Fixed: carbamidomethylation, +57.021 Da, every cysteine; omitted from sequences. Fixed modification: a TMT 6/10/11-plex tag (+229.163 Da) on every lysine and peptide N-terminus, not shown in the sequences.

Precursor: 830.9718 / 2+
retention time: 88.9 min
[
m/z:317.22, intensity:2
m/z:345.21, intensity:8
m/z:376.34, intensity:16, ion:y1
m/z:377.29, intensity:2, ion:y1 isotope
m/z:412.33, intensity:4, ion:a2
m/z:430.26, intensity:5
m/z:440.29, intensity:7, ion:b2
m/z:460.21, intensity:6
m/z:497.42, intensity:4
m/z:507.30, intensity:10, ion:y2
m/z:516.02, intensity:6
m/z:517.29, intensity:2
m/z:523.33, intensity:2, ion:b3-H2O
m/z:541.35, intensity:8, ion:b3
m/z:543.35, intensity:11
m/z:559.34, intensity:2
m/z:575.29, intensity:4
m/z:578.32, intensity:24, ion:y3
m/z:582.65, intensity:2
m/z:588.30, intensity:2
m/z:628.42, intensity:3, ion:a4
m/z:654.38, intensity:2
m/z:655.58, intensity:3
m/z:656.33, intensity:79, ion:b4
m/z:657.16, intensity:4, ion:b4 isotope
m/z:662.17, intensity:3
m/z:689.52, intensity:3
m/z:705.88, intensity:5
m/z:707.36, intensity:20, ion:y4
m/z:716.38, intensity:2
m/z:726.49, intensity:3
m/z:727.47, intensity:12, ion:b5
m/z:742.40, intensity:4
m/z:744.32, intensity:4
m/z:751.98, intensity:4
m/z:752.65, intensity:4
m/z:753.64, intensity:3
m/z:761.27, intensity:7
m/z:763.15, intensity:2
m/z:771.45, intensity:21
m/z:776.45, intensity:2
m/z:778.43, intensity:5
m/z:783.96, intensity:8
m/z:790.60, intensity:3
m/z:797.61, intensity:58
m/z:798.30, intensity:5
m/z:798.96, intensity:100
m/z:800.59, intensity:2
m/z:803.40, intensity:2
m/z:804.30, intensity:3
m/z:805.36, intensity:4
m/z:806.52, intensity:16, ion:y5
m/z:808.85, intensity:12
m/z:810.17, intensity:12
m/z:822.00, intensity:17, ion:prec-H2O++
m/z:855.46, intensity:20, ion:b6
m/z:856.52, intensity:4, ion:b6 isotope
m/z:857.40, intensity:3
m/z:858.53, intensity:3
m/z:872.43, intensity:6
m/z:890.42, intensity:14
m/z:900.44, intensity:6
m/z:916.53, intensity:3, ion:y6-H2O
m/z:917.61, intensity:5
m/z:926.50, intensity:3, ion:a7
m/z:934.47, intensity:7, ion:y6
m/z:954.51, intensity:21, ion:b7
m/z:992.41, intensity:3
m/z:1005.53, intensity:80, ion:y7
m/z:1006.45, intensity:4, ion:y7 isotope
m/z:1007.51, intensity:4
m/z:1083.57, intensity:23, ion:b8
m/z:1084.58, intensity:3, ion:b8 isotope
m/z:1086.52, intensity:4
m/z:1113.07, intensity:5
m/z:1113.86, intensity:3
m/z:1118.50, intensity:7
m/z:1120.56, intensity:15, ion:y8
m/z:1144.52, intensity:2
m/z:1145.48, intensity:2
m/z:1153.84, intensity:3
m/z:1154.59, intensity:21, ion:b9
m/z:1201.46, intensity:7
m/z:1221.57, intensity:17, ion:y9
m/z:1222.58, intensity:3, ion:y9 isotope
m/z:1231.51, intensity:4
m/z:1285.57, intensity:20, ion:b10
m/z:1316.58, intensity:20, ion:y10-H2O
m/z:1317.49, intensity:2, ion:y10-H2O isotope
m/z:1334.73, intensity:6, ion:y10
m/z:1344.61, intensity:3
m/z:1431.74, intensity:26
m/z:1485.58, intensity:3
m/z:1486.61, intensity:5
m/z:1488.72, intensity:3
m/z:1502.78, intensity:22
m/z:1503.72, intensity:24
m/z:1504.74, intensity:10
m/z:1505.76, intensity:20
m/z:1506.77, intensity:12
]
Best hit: PLTDAQVEAMK
Conf.: 0.99
Mods: only the fixed ones; Formula: C67[13C]8H127N15[15N]2O22S; Monoisotopic mass: 1659.9271 Da; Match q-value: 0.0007; Species: Homo sapiens; Observed mass: 1659.929 Da; Order not shown by the fragments: none

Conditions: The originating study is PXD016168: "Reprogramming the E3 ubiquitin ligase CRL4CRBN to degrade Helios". This sample is of Homo sapiens origin. Sample conditions: run type: fraction series; strain: Jurkat; material: cells; health: T-cell acute lymphoblastic leukemia cell line; time: 4 hours; tmt channels: vehicle (DMSO) x3, ALV1 1 µM, ALV2 1 µM; fraction: 6. The protease here was trypsin. Spectra from Orbitrap Fusion Lumos, fragmentation method CID. Expect fragment mass errors of up to 0.5 m/z.